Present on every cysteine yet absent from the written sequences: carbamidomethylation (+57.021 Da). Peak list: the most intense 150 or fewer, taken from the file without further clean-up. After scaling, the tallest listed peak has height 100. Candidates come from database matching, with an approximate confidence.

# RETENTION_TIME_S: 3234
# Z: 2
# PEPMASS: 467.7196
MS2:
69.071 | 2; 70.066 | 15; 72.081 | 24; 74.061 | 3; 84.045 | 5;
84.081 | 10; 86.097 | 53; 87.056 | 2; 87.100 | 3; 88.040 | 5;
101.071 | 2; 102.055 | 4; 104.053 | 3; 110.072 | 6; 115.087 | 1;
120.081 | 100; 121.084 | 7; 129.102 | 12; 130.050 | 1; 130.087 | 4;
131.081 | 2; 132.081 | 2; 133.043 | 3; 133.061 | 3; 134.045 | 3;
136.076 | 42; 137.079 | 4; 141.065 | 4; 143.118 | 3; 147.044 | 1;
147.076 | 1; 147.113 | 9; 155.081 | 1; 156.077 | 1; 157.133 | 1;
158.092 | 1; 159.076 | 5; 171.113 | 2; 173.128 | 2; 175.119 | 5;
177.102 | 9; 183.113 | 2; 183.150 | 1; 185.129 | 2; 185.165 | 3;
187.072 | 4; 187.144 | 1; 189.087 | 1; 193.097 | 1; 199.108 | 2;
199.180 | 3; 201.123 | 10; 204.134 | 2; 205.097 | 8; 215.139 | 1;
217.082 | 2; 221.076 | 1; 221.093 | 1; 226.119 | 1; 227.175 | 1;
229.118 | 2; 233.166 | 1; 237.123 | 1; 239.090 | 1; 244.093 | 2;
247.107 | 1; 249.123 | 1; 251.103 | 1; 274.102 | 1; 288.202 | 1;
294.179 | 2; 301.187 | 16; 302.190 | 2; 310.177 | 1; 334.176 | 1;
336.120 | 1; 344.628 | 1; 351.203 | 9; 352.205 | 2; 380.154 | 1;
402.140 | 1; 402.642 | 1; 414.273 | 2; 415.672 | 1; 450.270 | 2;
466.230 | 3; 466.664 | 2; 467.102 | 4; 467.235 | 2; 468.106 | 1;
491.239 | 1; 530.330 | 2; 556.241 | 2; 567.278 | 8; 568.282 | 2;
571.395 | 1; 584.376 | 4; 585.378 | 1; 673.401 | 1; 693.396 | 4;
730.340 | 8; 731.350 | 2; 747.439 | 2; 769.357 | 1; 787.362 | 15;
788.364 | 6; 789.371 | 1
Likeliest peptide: FGYTDGFK (98%)
Modifications: none
Monoisotopic mass: 933.4232 Da
Intensity explained: 51%
Precursor neutral mass: 933.425 Da
Annotated peaks: 74.061 (imm T) | 84.081 (imm K-NH3) | 88.040 (imm D) | 120.081 (imm F) | 121.084 (imm F 13C) | 129.102 (y1-H2O) | 130.087 (y1-NH3) | 136.076 (imm Y) | 137.079 (imm Y 13C) | 147.113 (y1) | 177.102 (a2) | 189.087 (int TD-CO) | 193.097 (int GY-CO) | 205.097 (b2) | 217.082 (int TD) | 221.093 (int GY) | 274.102 (int TDG) | 294.179 (y2) | 334.176 (y3-NH3) | 351.203 (y3) | 352.205 (y3 13C) | 567.278 (y5) | 568.282 (y5 13C) | 730.340 (y6) | 731.350 (y6 13C) | 769.357 (y7-H2O) | 787.362 (y7) | 788.364 (y7 13C) | 789.371 (y7 13C2)

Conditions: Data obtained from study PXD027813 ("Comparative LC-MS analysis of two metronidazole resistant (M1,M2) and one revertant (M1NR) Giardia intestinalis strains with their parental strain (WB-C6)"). Sample species: Giardia lamblia ATCC 50803. Proteomic comparison of two UV-mutagenesis-derived, in vitro selected metronidazole-resistant Giardia intestinalis lines (M1, M2) and a spontaneous sensitive revertant (M1NR) with their parental line WB-C6, to find changes underlying metronidazole resistance. Four replicates per line were grown without metronidazole; M1 was also grown with 20 µM metronidazole. Sample conditions: material: trophozoite cells; medium: TYI-S-33; strain: WB-C6; genotype: parental, metronidazole sensitive. Protein cleavage by trypsin. Note that the data were acquired on Q Exactive Plus with HCD fragmentation.